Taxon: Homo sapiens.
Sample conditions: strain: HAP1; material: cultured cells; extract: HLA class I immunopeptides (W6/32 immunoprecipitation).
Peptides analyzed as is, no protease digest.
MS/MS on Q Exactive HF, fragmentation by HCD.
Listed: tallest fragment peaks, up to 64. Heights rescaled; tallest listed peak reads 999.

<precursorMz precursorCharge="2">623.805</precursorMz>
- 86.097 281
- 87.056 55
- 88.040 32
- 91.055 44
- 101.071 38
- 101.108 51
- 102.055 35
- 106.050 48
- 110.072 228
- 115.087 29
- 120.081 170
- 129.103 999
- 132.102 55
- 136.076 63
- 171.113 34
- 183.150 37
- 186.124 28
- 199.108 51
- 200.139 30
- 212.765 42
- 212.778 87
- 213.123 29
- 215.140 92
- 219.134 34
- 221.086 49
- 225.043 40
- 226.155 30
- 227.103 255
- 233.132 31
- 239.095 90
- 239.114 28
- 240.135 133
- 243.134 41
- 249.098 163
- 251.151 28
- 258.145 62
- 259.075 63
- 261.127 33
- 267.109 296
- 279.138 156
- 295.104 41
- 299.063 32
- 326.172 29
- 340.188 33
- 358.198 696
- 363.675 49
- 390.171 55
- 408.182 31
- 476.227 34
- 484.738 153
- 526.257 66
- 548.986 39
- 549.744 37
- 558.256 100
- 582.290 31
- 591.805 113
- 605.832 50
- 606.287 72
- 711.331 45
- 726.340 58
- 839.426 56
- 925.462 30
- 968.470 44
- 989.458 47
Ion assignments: immonium L/I at 86.10 | immonium H at 110.07 | y2 at 279.14 | b8++ at 484.74 | b2-H2O at 240.14 | precursor-CH4SO++ at 591.81 | b9++ at 558.26 | y2-CH4SO at 215.14 | b2 at 258.15 | b6 at 726.34 | b7 at 839.43 | y1 at 132.10 | y3-H2O at 390.17 | a1 at 101.11 | b6++ at 363.68 | y8 at 989.46 | b8 at 968.47 | b9-NH3++ at 549.74 | immonium E at 102.06 | b8-NH3++ at 476.23 | y2-H2O at 261.13 | y3 at 408.18 | y8-CH4SO at 925.46
Candidate: KETETHLEM(ox)L (99%)
Modifications: oxidation on M9 | Calculated mass: 1245.5911 Da | Share of listed intensity explained: 32% | Cleavages seen: 5 of 9 | Organism: Homo sapiens | Measured neutral mass: 1245.595 Da | Stretches of unproven order: K1-E2, T3-H6